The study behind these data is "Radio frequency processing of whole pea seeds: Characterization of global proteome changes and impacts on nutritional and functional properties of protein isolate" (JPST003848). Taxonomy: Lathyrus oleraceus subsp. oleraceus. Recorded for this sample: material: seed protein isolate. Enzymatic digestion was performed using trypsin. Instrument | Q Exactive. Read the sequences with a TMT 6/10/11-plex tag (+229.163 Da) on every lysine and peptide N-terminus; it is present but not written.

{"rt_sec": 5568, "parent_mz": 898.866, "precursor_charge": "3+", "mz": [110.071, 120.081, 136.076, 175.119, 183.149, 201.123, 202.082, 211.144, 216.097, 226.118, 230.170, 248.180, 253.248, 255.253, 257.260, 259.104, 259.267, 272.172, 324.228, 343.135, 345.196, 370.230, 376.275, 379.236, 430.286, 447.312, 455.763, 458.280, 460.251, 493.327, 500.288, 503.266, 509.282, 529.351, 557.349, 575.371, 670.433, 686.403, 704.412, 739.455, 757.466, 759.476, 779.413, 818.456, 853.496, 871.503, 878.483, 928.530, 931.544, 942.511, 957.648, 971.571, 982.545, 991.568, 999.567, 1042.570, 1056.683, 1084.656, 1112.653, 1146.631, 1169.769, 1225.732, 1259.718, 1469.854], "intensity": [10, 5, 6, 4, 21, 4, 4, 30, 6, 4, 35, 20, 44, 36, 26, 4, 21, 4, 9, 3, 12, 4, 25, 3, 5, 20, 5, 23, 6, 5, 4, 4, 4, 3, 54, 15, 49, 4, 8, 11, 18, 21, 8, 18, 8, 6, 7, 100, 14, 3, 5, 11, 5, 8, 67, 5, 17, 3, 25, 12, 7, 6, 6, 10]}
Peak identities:
ion	m/z
b7	928.530
b8	999.567
b3	557.349
b4	670.433
whole tag	230.170
internal IP	211.144
b9	1112.653
y1	376.275
b2	458.280
internal IP-CO	183.149
y2	447.312
y5	818.456
b5	757.466
y3	575.371
y6	931.544
y8	1146.631
b1	345.196
b5-H2O	739.455
a8	971.571
y11	1469.854
internal LIP	324.228
b6-H2O	853.496
y4	704.412
b6	871.503
internal SQ	216.097
y9	1259.718
b10	1225.732
a2	430.286
b8-NH3	982.545
y7-NH3	1042.570
internal SN	202.082
y4-H2O	686.403
internal SNG	259.104
internal LS	201.123
a9	1084.656
a3	529.351
Top candidate: DLVLSNGALIPLLSQLNEQAK
Confidence: 0.99
Chemical formula: C115[13C]8H210N28[15N]2O36; Calculated mass: 2693.5733 Da; Intensity explained: 69%; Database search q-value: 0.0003; Taxon: Pisum sativum; Measured neutral mass: 2693.576 Da; Stretches of unproven order: P11-L12, S14-Q15